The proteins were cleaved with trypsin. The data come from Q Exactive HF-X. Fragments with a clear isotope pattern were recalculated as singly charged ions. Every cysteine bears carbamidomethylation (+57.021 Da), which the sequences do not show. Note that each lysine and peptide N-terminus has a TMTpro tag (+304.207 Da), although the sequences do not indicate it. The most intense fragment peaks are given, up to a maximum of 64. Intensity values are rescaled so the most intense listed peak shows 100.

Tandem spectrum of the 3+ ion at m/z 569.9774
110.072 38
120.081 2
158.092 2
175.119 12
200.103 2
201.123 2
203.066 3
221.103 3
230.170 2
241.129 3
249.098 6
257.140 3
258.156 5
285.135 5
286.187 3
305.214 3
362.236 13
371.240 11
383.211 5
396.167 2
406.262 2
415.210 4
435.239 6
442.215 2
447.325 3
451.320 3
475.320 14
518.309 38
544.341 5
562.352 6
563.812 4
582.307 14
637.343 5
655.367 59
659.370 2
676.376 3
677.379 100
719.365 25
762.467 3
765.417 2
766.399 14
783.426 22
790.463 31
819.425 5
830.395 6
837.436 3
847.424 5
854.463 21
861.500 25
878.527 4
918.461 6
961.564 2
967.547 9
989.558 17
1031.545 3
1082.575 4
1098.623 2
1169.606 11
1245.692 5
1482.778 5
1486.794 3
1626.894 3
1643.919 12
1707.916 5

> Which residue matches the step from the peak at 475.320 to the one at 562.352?
The gap equals 87.032 and corresponds to serine (S), which has a residue mass of 87.032.

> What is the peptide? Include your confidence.
1. GISDLAQHFLM(ox)R: 99%

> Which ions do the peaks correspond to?
677.379 (b(4)), 655.367 (y(5)-CH4SO), 110.072 (Imm-H), 518.309 (y(4)-CH4SO), 790.463 (b(5)), 861.500 (b(6)), 719.365 (y(5)), 783.426 (y(6)-CH4SO), 854.463 (prec 2+), 989.558 (b(7)), 582.307 (y(4)), 475.320 (b(2)), 362.236 (b(1)), 175.119 (y(1)), 371.240 (y(3)-CH4SO), 1169.606 (y(10)-CH4SO), 967.547 (y(8)-CH4SO), 918.461 (y(7)), 562.352 (b(3)), 830.395 (y(6)-NH3), 435.239 (y(3)), 637.343 (b(9) 2+), 847.424 (y(6)), 544.341 (b(3)-H2O), 258.156 (y(2)-CH4SO), 1707.916 (prec), 285.135 (internal HF), 563.812 (b(8) 2+), 1082.575 (y(9)-CH4SO), 203.066 (internal SD), 257.140 (internal HF-CO), 762.467 (a(5)), 1031.545 (y(8)), 305.214 (whole tag), 447.325 (a(2)), 200.103 (internal AQ), 120.081 (Imm-F), 158.092 (y(1)-NH3), 961.564 (a(7)), 659.370 (b(4)-H2O), 201.123 (internal IS)

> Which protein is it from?
T-complex protein 1 subunit gamma (CCT3, A0A9F2R7C2), residues 295 to 306.